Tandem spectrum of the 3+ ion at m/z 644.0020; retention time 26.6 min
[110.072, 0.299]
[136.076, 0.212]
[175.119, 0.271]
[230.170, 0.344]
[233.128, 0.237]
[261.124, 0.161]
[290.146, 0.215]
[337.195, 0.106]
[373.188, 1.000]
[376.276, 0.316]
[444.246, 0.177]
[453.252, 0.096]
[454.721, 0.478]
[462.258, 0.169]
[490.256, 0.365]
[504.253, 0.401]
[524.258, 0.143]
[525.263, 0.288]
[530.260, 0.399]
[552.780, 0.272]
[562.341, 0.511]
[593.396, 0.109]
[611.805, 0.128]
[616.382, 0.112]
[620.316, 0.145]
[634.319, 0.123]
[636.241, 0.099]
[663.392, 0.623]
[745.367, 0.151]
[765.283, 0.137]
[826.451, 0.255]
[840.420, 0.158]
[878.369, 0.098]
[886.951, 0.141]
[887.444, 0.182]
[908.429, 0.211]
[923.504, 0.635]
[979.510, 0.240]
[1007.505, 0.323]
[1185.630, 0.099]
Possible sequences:
1. [+229.1629]-DREDYVPYTGEK[+229.1629] 99%
Modified residues: a TMT 6/10/11-plex tag on the N-terminus and a TMT 6/10/11-plex tag on K12
Intensity explained: 66%
Cleavages seen: 7 of 11
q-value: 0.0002
Protein: Tropomodulin 3 (Tmod3, F7F0R0)
Residues: 82-93
Precursor neutral mass: 1928.984 Da
Order not fixed by the main ion series: D1-D4, G10-E11
Marked peaks:
[110.072, 0.299] ?
[136.076, 0.212] Imm-Y
[175.119, 0.271] ?
[230.170, 0.344] tag ion
[233.128, 0.237] int PY-28
[261.124, 0.161] int PY
[290.146, 0.215] ?
[337.195, 0.106] ?
[373.188, 1.000] b4^2+
[376.276, 0.316] y1
[444.246, 0.177] ?
[453.252, 0.096] y6-18^2+
[454.721, 0.478] b5^2+
[462.258, 0.169] y6^2+
[490.256, 0.365] ?
[504.253, 0.401] b6^2+
[524.258, 0.143] ?
[525.263, 0.288] ?
[530.260, 0.399] ?
[552.780, 0.272] b7^2+
[562.341, 0.511] y3
[593.396, 0.109] ?
[611.805, 0.128] ?
[616.382, 0.112] ?
[620.316, 0.145] ?
[634.319, 0.123] b8^2+
[636.241, 0.099] ?
[663.392, 0.623] y4
[745.367, 0.151] b4
[765.283, 0.137] ?
[826.451, 0.255] y5
[840.420, 0.158] ?
[878.369, 0.098] ?
[886.951, 0.141] ?
[887.444, 0.182] ?
[908.429, 0.211] b5
[923.504, 0.635] y6
[979.510, 0.240] a6
[1007.505, 0.323] b6
[1185.630, 0.099] y8

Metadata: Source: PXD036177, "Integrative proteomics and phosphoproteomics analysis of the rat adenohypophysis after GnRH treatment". The sample under study is from Rattus norvegicus. Experimental condition: material: adenohypophysis; multiplexed conditions: negative control and GnRH (gonadorelin) treated. Proteins were digested with trypsin. MS/MS on Q Exactive HF, fragmentation by HCD.